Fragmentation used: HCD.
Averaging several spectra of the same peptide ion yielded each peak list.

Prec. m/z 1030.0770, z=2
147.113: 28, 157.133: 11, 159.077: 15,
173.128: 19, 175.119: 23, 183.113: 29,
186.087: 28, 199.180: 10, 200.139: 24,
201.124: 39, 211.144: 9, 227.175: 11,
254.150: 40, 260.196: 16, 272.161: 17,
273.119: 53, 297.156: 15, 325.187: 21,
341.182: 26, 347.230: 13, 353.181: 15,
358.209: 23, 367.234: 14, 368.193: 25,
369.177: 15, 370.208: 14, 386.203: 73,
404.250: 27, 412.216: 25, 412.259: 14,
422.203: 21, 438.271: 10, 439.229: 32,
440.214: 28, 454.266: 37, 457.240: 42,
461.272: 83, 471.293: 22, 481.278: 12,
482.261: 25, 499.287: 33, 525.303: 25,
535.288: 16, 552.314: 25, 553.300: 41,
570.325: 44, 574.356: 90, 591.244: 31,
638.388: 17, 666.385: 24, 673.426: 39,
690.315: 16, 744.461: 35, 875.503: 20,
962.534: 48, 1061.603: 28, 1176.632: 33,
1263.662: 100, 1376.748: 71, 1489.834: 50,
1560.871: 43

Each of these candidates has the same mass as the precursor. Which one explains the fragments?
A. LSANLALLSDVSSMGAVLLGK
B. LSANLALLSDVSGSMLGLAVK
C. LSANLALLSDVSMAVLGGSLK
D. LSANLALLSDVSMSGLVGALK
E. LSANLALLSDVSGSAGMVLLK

C.

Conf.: 99%
Annotated peaks: 147.113 (y1), 159.077 (SA internal), 173.128 (a2), 183.113 (b2-H2O), 186.087 (AN internal), 199.180 (LL-CO internal), 201.124 (b2), 227.175 (LL internal), 254.150 (b3-H2O), 260.196 (y2), 272.161 (b3), 273.119 (SAN internal), 347.230 (y3), 358.209 (a4), 368.193 (b4-H2O), 369.177 (b4-NH3), 370.208 (ANLA internal), 386.203 (b4), 404.250 (y4), 412.259 (NLAL internal), 461.272 (y5), 471.293 (a5), 481.278 (b5-H2O), 482.261 (b5-NH3), 499.287 (b5), 552.314 (b6-H2O), 553.300 (b6-NH3), 570.325 (b6), 574.356 (y6), 666.385 (b7-NH3), 673.426 (y7), 744.461 (y8), 875.503 (y9), 962.534 (y10), 1061.603 (y11), 1176.632 (y12), 1263.662 (y13), 1376.748 (y14), 1489.834 (y15), 1560.871 (y16)